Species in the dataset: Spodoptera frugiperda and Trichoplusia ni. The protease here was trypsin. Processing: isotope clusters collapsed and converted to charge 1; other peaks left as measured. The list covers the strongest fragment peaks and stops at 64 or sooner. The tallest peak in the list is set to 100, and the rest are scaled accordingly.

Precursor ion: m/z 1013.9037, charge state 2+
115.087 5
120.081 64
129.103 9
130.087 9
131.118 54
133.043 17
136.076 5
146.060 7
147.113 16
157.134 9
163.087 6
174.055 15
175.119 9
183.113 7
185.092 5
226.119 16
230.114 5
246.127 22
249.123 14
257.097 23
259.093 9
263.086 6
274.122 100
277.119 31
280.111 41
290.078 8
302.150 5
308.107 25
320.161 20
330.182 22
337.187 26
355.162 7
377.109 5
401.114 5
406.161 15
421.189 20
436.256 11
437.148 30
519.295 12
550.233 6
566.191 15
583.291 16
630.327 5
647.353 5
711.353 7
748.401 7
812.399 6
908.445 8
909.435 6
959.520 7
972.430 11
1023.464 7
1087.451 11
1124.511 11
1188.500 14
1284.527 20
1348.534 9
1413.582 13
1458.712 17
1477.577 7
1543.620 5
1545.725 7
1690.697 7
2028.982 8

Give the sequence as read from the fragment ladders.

The precursor ion (m/z 1013.9037, charge 2+) has a neutral mass of 2025.793 Da.

From a start of water plus a proton (19.018), the y ions read from the C-terminal end:
y1 147.113: +128.095 = K
y2 337.187: +190.074 = W(+3.99)
y3 436.256: +99.069 = V
y4 583.291: +147.035 = M(+15.99)
y5 711.353: +128.062 = Q
y6 812.399: +101.046 = T
y7 972.430: +160.031 = C(+57.02)
y8 1087.451: +115.021 = D
y9 1188.500: +101.049 = T
y10 1348.534: +160.034 = C(+57.02)
y11 1477.577: +129.043 = E
The last y ion falls 549.22 short of MH+, which corresponds to unidentified residues

The b ions, taken from the N-terminus, build up from a proton (1.007):
b2 274.122: +273.115 = tentatively C(+57.02) + L/I, or S + W, order unknown
b3 421.189: +147.067 = F
b4 550.233: +129.044 = E

These singly charged ions give only part of the sequence: [273.115]FEEC[+57.0215]TDC[+57.0215]TQM[+15.9949]VW[+3.9949]K.

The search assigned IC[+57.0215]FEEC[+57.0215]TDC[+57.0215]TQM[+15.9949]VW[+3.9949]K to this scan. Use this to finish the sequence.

The gap of 273.115 is IC[+57.0215], calculated 273.115.
Total: 2025.794 Da calculated, 2025.793 Da from the precursor.

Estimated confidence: 90%
Peak labels: 147.113 = y1; 337.187 = y2; 436.256 = y3; 583.291 = y4; 711.353 = y5; 812.399 = y6; 972.430 = y7; 1087.451 = y8; 1188.500 = y9; 1348.534 = y10; 1477.577 = y11; 274.122 = b2; 421.189 = b3; 550.233 = b4; 129.103 = y1-18; 130.087 = y1-17; 320.161 = y2-17; 519.295 = y4-64; 647.353 = y5-64; 748.401 = y6-64; 1124.511 = y9-64; 1413.582 = y11-64; 246.127 = a2; 406.161 = internal FEE; 437.148 = internal C[+57.0215]FE; 566.191 = internal C[+57.0215]FEE; 120.081 = imm. F; 133.043 = imm. C(cam)